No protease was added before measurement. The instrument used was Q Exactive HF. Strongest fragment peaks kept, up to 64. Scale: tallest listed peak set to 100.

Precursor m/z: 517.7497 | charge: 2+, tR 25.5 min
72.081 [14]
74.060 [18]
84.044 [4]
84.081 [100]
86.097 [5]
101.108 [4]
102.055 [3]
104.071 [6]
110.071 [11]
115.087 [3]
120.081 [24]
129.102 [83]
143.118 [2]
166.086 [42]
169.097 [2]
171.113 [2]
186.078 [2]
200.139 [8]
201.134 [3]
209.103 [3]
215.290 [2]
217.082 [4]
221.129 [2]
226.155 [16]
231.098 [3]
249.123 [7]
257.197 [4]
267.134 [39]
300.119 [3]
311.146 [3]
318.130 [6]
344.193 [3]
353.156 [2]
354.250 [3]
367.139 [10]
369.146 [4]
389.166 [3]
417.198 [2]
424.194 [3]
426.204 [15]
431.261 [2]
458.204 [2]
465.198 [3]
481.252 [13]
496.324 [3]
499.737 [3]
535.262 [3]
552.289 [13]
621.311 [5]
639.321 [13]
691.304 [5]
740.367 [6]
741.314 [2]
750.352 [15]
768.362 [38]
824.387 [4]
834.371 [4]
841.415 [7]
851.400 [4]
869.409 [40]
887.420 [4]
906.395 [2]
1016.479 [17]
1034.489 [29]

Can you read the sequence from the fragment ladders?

Precursor (2+) at m/z 517.7497: neutral mass 1033.485 Da.

y series from the C-terminal end, starting value H2O + H+ (19.018):
y1 166.086: +147.068 = F
y2 267.134: +101.048 = T
y 691.304: +424.170 = residues not identified by this step
y 906.395: +215.091 = possibly N + T, or Q + S
From the last y ion to the intact peptide (MH+): 128.10 = K

Series: b; read from: N-terminus; start: a proton (1.007):
b 344.193: +343.186 = residues not identified by this step
b 481.252: +137.059 = H
b 552.289: +71.037 = A
b 639.321: +87.032 = S
b 768.362: +129.041 = E
b 869.409: +101.047 = T
Whole peptide (MH+, less water) minus the last b ion: 147.07 = F

Sequence with mass gaps: K[215.091]HASETF.

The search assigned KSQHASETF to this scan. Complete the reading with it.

215.091 Da is SQ, whose residues add up to 215.091.
Whole peptide: calculated 1033.483 Da, measured 1033.485.

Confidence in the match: firm
Annotation:
ion	m/z
y1	166.086
y2	267.134
y6	691.304
y8	906.395
b3	344.193
b4	481.252
b5	552.289
b6	639.321
b7	768.362
b8	869.409
y2-H2O	249.123
y4-H2O	465.198
b5-NH3	535.262
b6-H2O	621.311
b7-H2O	750.352
b8-H2O	851.400
b8-H2O(2+)	426.204
a1	101.108
a7	740.367
a8	841.415
p	1034.489
internal-HA	209.103
internal-SE	217.082
internal-ET	231.098
internal-SET-H2O	300.119
internal-SET	318.130
internal-SQH	353.156
internal-ASET	389.166
internal-SQHA	424.194
immonium T	74.060
immonium E-H2O	84.044
immonium K-NH3	84.081
immonium E	102.055
immonium H	110.071
immonium F	120.081